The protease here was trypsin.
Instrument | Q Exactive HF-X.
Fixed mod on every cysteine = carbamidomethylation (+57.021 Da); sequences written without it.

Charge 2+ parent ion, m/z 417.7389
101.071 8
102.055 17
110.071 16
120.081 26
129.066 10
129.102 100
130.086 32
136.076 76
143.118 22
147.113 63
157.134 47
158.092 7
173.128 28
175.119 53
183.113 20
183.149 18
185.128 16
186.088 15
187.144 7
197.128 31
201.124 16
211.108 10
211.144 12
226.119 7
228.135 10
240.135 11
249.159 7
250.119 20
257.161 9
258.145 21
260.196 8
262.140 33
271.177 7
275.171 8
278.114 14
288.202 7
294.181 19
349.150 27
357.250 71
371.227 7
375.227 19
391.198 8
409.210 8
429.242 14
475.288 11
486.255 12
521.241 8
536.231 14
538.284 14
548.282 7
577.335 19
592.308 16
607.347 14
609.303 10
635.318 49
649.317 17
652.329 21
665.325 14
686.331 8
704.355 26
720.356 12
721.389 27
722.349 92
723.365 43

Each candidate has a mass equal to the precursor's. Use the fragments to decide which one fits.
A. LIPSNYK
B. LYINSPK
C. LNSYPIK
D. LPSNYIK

Choice C, LNSYPIK.

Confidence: almost certain
Fragment annotation:
129.102 → y(1)-H2O
136.076 → imm. Y
357.250 → y(3)
147.113 → y(1)
130.086 → y(1)-NH3
721.389 → y(6)
704.355 → y(6)-NH3
607.347 → y(5)
211.108 → b(2)-NH3
228.135 → b(2)
260.196 → y(2)